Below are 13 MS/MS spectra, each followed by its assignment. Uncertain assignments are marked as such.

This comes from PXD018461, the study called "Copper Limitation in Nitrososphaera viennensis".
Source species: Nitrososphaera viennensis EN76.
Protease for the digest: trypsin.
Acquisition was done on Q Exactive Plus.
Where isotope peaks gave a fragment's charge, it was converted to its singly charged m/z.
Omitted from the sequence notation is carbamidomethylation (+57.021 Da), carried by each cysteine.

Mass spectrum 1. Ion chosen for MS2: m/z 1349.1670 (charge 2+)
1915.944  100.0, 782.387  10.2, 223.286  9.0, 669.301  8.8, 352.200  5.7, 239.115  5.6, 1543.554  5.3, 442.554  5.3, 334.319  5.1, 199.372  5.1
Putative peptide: THLMDAIPVTLGAEFEEYAYSLAR
Certainty: toss-up, 60%
Alternative assignments: n/a
Peak labels: 239.115 b2, 352.200 b3, 669.301 b6, 782.387 b7, 1915.944 y17

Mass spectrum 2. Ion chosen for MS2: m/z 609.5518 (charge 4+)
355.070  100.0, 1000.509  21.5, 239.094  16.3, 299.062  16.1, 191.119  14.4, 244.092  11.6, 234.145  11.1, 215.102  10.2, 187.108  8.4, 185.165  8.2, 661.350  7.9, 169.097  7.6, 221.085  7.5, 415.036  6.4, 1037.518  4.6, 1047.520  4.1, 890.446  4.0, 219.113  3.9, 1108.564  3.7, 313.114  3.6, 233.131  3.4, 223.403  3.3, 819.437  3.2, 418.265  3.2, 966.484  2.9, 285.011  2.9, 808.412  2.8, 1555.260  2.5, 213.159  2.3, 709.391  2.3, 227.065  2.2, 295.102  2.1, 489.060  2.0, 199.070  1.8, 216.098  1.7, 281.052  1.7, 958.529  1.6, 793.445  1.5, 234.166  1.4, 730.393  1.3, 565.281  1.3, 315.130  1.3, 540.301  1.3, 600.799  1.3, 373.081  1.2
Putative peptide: VDQSNLEFHEKAAGTFNEALSK
Certainty: very likely, 90%
Alternative assignments: n/a
Modified residues: none | Backbone bonds with an ion: 8 of 21
Peak labels: 187.108 a2, 215.102 b2, 234.145 y2, 418.265 y4, 661.350 y6, 808.412 y7, 966.484 y9, 1037.518 y10, 1108.564 y11

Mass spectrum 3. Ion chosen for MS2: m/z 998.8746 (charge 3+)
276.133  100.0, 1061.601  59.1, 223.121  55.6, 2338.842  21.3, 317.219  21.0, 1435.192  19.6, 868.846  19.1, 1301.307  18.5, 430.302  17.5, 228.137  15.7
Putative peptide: GFAILYPRDPFASAEGLKDAFLANLGIK
Certainty: toss-up, 60%
Alternative assignments: n/a
Peak labels: 276.133 b3, 317.219 y3, 430.302 y4, 1061.601 y10

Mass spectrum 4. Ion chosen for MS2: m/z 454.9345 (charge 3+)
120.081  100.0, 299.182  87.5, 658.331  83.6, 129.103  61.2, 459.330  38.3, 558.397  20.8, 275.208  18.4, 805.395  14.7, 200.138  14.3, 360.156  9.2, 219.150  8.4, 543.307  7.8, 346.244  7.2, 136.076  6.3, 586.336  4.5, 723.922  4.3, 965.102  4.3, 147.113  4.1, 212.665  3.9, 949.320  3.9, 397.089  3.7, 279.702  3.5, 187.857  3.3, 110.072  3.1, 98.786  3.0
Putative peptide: RAAPFDFVLAKK
Certainty: near certain, 99%
Alternative assignments: n/a
Modified residues: none | Backbone bonds with an ion: 8 of 11
Peak labels: 120.081 imm F, 129.103 y1-H2O, 147.113 y1, 200.138 internal AK, 275.208 y2, 279.702 y5²⁺, 299.182 b3, 346.244 y3, 360.156 internal PFD, 459.330 y4, 543.307 b5, 558.397 y5, 658.331 b6, 805.395 b7

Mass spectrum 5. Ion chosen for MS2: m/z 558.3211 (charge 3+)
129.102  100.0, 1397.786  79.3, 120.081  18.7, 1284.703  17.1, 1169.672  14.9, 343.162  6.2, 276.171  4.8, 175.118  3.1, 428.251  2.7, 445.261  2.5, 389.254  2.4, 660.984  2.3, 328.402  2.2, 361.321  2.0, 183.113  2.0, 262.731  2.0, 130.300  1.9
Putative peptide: FKLDNLVAVLDRNR
Certainty: very likely, 90%
Alternative assignments: n/a
Modified residues: none | Backbone bonds with an ion: 5 of 13
Peak labels: 120.081 imm F, 175.118 y1, 276.171 b2, 343.162 internal LDN, 389.254 b3, 445.261 y3, 1169.672 y10, 1284.703 y11, 1397.786 y12

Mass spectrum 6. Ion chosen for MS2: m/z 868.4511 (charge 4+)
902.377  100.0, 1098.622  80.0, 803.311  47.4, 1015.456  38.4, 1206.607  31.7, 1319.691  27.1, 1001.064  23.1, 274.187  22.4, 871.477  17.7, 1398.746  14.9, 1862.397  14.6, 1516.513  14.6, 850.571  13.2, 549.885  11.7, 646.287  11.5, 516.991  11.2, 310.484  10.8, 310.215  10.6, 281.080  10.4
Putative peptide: NRDDAACVIMEPVLANIGLVLPDKNYLSDVR
Certainty: toss-up, 60%
Alternative assignments: n/a
Peak labels: 274.187 y2, 803.311 b7, 902.377 b8, 1015.456 b9, 1098.622 y20²⁺, 1206.607 y10, 1319.691 y11

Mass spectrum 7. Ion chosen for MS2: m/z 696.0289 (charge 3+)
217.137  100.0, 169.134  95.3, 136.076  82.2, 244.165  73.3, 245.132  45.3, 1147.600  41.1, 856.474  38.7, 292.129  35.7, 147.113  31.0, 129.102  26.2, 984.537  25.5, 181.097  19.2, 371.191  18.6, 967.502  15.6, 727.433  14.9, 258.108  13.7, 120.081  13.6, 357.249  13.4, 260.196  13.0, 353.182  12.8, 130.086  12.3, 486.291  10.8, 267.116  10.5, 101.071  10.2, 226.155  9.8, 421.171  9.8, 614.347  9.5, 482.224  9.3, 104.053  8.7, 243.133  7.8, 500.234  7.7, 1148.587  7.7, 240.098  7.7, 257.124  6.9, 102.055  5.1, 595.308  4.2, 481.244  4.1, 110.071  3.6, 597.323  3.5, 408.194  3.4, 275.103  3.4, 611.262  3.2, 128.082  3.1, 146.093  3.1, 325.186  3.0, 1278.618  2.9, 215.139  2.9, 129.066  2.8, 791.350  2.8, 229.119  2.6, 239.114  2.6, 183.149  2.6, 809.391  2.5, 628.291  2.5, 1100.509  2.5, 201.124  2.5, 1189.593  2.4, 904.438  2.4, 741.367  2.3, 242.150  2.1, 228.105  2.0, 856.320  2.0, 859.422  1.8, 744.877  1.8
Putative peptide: QQLEVEAVETDRALDELK
Certainty: very likely, 90%
Alternative assignments: n/a
Modified residues: none | Backbone bonds with an ion: 5 of 17
Peak labels: 101.071 a1, 102.055 imm E, 129.102 y1-H2O, 130.086 y1-NH3, 147.113 y1, 239.114 b2-H2O, 240.098 b2-NH3, 257.124 b2, 260.196 y2, 353.182 b3-NH3, 481.244 b4-H2O, 482.224 b4-NH3, 595.308 y10²⁺, 744.877 y13²⁺, 1189.593 y10

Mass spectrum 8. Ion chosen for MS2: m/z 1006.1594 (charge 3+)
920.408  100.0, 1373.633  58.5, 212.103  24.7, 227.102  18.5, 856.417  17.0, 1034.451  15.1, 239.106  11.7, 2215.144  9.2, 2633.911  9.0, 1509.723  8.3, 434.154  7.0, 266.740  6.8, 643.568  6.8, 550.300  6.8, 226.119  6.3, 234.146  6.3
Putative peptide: FGFPNPQISVLEVTNPELNPNIM[+15.9949]CNR
Certainty: toss-up, 60%
Alternative assignments: n/a
Peak labels: 212.103 internal PN, 226.119 internal PQ, 227.102 internal PE, 550.300 internal PNPQI, 920.408 y7, 1034.451 y8, 1373.633 y11

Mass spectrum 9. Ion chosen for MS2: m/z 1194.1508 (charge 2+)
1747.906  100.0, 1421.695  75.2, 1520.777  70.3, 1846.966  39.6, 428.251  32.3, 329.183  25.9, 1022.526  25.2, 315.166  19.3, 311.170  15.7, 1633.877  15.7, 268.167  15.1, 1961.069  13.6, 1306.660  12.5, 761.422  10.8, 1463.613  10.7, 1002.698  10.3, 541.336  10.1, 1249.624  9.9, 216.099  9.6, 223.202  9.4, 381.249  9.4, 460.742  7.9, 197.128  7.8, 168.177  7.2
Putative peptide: ISQVLVNLVDNAVNFTESGVIR
Certainty: very likely, 90%
Alternative assignments: n/a
Modified residues: none | Backbone bonds with an ion: 10 of 21
Peak labels: 216.099 internal SQ, 311.170 b3-H2O, 315.166 internal SQV, 329.183 b3, 428.251 b4, 541.336 b5, 761.422 y7, 1022.526 y9, 1306.660 y12, 1421.695 y13, 1520.777 y14, 1633.877 y15, 1747.906 y16, 1846.966 y17

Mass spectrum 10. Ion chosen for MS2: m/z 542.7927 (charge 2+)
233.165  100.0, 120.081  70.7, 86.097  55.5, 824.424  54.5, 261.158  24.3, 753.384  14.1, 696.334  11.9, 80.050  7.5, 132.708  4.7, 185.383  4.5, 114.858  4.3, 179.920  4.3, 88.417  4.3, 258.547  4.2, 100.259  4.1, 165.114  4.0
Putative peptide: FIASEFSRK
Certainty: very likely, 90%
Alternative assignments: n/a
Modified residues: none | Backbone bonds with an ion: 2 of 8
Peak labels: 86.097 imm L/I, 120.081 imm F, 233.165 a2, 261.158 b2, 753.384 y6, 824.424 y7

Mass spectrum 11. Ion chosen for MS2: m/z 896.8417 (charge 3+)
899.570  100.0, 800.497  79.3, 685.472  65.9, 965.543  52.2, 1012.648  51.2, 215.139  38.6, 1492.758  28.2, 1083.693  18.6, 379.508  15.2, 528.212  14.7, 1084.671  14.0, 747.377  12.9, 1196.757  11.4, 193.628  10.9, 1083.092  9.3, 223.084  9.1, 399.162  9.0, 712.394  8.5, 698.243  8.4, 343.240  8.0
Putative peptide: EIAELRPGVPDWELALVDGIKVLR
Certainty: very likely, 90%
Alternative assignments: n/a
Modified residues: none | Backbone bonds with an ion: 8 of 23
Peak labels: 215.139 a2, 343.240 y6²⁺, 528.212 internal PDWE, 685.472 y6, 712.394 b6, 800.497 y7, 899.570 y8, 965.543 b9, 1012.648 y9, 1083.693 y10, 1196.757 y11, 1492.758 b13

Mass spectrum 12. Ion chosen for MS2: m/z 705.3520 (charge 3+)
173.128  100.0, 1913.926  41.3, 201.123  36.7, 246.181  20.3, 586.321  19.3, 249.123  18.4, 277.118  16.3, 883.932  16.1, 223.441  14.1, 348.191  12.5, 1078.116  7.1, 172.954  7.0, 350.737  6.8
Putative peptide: SLFEVSSYDRSKEPQDVK
Certainty: toss-up, 60%
Alternative assignments: n/a
Peak labels: 173.128 a2, 201.123 b2, 246.181 y2, 249.123 internal FE-CO, 277.118 internal FE, 348.191 b3, 586.321 y5, 883.932 y15²⁺, 1913.926 y16

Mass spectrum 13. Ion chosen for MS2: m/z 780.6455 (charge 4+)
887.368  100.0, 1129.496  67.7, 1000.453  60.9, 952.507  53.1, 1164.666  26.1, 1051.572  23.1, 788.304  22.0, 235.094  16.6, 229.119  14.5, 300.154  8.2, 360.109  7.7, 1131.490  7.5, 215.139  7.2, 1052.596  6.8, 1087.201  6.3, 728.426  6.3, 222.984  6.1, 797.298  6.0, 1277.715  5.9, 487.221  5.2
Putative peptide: AMFAHDDVLEVEDDLAAIIVHSPEEIIK
Certainty: very likely, 90%
Alternative assignments: n/a
Modified residues: none | Backbone bonds with an ion: 8 of 27
Peak labels: 229.119 internal EV, 300.154 internal DLA, 728.426 y6, 788.304 b7, 887.368 b8, 952.507 y8, 1000.453 b9, 1051.572 y9, 1129.496 b10, 1164.666 y10